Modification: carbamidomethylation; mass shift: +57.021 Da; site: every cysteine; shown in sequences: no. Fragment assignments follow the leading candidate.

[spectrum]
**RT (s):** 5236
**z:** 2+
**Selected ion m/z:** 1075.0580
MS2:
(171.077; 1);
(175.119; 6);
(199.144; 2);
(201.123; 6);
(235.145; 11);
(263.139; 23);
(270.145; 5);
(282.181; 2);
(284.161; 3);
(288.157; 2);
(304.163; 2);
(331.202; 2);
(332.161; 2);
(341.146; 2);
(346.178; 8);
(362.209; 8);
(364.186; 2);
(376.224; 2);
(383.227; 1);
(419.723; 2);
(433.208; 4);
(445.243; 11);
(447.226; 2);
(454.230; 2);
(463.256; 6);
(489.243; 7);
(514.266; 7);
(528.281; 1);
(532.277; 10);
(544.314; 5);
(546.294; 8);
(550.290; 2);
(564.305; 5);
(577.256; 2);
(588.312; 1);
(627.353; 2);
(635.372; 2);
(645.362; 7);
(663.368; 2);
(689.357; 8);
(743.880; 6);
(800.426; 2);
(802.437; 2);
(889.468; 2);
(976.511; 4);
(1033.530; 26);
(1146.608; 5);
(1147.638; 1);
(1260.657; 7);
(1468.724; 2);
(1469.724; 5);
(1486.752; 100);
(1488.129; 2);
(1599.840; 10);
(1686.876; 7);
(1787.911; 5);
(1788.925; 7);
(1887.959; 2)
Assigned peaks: {"175.12": "y1", "199.14": "internal VV", "201.12": "internal VT", "235.15": "a2", "263.14": "b2", "270.15": "internal VTS-H2O", "288.16": "internal VTS", "304.16": "y2", "341.15": "internal PEN", "362.21": "b3", "445.24": "b4-H2O", "454.23": "internal LPEN", "463.26": "b4", "489.24": "y4", "532.28": "b5-H2O", "550.29": "b5", "588.31": "y5", "645.36": "b6-H2O", "663.37": "b6", "689.36": "y6", "743.88": "y14(2+)", "800.43": "y15(2+)", "802.44": "y7", "889.47": "b8", "976.51": "y9", "1033.53": "y10", "1146.61": "y11", "1260.66": "b12", "1469.72": "y14-NH3", "1486.75": "y14", "1599.84": "y15", "1686.88": "y16", "1787.91": "y17", "1788.93": "y17 13C"}
Likeliest peptide: YVVTSLPENIGSSITVNAER 99%
Chemical formula: C93H153N25O33 | Monoisotopic mass: 2148.1063 Da | Mass error: -2.2 ppm | Matched intensity: 82% | Taxon: Paracoccus denitrificans | Neutral mass: 2148.101 Da | Order not shown by the fragments: Y1-V2, P7-E8, N17-A18

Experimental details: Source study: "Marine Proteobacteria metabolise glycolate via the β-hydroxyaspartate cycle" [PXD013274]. Sample species: Paracoccus denitrificans PD1222. Conditions of this sample: strain: PD1222; material: cells; time: mid-exponential phase; extract: SDS lysate, tryptic peptides (SP3). The sample was digested using trypsin. Instrument for these spectra: Q Exactive.